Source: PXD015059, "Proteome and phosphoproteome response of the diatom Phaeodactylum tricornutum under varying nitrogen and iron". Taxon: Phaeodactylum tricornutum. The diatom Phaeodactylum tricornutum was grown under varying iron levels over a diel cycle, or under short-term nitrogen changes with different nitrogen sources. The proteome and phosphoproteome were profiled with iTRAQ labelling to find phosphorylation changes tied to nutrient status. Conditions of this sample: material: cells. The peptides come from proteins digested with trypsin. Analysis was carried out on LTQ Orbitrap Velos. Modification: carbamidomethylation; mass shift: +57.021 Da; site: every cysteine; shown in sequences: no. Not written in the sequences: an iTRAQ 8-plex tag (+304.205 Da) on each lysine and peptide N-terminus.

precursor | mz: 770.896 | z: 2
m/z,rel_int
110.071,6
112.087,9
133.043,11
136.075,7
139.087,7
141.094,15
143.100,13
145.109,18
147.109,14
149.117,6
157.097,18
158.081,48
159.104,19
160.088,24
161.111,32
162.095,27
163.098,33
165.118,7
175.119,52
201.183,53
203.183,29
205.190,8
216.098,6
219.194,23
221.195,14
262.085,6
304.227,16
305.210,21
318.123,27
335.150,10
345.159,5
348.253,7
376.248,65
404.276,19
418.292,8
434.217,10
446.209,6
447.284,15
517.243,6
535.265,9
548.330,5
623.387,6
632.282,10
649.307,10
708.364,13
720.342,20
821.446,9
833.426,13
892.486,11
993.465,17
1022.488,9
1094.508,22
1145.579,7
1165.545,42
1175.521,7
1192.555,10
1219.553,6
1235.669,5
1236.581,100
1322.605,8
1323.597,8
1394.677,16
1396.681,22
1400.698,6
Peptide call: AATCLANTVCR, very strong
Chemical formula: C55[13C]7H109N20[15N]O20S2 | Explained intensity: 38% | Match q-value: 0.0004 | Order not shown by the fragments: none
Peak assignments: 112.087 [immonium R-NH3], 133.043 [immonium C(cam)], 175.119 [y1], 305.210 [whole tag], 318.123 [y2-NH3], 335.150 [y2], 345.159 [internal CLA], 348.253 [a1], 376.248 [b1], 434.217 [y3], 446.209 [internal ATCL], 447.284 [b2], 535.265 [y4], 548.330 [b3], 632.282 [y5-NH3], 649.307 [y5], 708.364 [b4], 720.342 [y6], 821.446 [b5], 833.426 [y7], 892.486 [b6], 993.465 [y8], 1094.508 [y9], 1165.545 [y10]